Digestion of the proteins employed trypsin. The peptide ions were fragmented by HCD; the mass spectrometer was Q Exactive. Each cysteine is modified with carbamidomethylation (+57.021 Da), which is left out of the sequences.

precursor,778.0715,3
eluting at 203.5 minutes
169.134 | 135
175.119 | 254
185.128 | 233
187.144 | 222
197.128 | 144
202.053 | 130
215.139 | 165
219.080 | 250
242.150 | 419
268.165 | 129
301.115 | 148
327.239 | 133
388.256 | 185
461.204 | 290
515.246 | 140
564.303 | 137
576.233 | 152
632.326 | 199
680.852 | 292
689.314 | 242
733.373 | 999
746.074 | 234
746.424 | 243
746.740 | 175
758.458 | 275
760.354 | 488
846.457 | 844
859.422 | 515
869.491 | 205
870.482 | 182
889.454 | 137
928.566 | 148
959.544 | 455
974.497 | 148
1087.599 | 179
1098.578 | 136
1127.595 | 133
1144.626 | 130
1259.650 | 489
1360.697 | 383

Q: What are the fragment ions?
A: internal-IA = 185.128, internal-LT-CO = 187.144, internal-LT-H2O = 197.128, internal-LT = 215.139, b(2) = 219.080, internal-QL = 242.150, b(3)-CH4SO = 268.165, internal-N(deam)GQ = 301.115, y(4) = 388.256, b(4) = 461.204, y(11)-NH3^2 = 564.303, b(5) = 576.233, y(6) = 632.326, y(13)^2 = 680.852, b(6) = 689.314, y(7) = 733.373, b(7) = 760.354, y(8) = 846.457, b(8) = 859.422, y(17)-NH3^2 = 870.482, y(9) = 959.544, y(10) = 1087.599, y(11)-NH3 = 1127.595, y(11) = 1144.626, y(12) = 1259.650, y(13) = 1360.697

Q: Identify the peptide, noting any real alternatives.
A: AM(ox)LEDIAVLTN(deam)GQLITEDAGLK
Estimated probability: 0.99
Alternative assignments: none

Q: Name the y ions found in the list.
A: y4, y6, y7, y8, y9, y10, y11, y12 and y13.

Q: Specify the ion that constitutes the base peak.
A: The peak at m/z 733.373 comes from y(7), that is, the last 7 residues (TEDAGLK), charge 1+.

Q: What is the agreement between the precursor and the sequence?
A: The error is +2.0 ppm relative to the theoretical m/z of 778.0699.

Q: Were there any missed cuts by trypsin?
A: No missed sites.